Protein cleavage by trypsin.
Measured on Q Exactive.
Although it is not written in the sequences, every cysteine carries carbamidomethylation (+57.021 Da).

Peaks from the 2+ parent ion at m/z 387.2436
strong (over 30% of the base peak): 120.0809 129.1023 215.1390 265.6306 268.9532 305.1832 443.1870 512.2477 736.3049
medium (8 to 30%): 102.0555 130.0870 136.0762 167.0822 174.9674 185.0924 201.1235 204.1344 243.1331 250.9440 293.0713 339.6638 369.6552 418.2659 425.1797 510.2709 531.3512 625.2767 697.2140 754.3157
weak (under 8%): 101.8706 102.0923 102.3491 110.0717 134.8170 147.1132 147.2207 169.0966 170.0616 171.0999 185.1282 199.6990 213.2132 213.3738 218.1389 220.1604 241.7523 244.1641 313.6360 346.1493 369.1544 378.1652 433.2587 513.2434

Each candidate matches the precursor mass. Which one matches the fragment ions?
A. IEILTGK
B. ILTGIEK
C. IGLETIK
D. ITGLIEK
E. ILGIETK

IEILTGK, choice A. Counting the matched b and y ions gives 6 for A, 1 for B, 1 for C, 2 for D and 1 for E.

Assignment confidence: 98%
Fragment assignments:
102.0555: imm(E)
129.1023: y1-H2O+
130.0870: y1-NH3+
147.1132: y1+
201.1235: y4-NH3++
204.1344: y2+
215.1390: a2+
243.1331: b2+
305.1832: y3+
418.2659: y4+
531.3512: y5+